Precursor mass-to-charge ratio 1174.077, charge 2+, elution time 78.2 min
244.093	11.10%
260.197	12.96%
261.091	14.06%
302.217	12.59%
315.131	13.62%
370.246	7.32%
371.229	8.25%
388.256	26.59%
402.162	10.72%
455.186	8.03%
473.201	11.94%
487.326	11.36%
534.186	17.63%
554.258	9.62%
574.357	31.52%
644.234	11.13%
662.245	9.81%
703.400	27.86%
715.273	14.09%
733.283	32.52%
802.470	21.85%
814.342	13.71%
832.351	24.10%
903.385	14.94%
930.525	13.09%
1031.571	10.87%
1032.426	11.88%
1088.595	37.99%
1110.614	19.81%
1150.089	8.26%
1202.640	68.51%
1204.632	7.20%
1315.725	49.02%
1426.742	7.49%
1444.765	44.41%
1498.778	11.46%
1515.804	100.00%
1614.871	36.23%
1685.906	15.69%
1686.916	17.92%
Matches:
- MESADQAVAELNGTQVESVQLK | almost certain
Intensity explained: 91%; Bond coverage: 17 of 21; Organism: Homo sapiens; Measured neutral mass: 2346.139 Da
What each peak is: 260.197 y2 +LK | 388.256 y3 +Q | 487.326 y4 +V | 574.357 y5 +S | 703.400 y6 +E | 802.470 y7 +V | 930.525 y8 +Q | 1031.571 y9 +T | 1088.595 y10 +G | 1202.640 y11 +N | 1315.725 y12 +L | 1444.765 y13 +E | 1515.804 y14 +A | 1614.871 y15 +V | 1685.906 y16 +A | 261.091 b2 +ME | 534.186 b5 +SAD | 662.245 b6 +Q | 733.283 b7 +A | 832.351 b8 +V | 903.385 b9 +A | 1032.426 b10 +E | 370.246 y3-H2O | 371.229 y3-NH3 | 1426.742 y13-H2O | 1498.778 y14-NH3 | 644.234 b6-H2O | 715.273 b7-H2O | 814.342 b8-H2O | 244.093 int DQ | 315.131 int ADQ | 402.162 int SADQ | 1686.916 y16 isotope

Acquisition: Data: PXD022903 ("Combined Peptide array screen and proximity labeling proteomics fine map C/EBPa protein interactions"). Origin (species): Homo sapiens. Digestion was done with trypsin. Frag. method: HCD.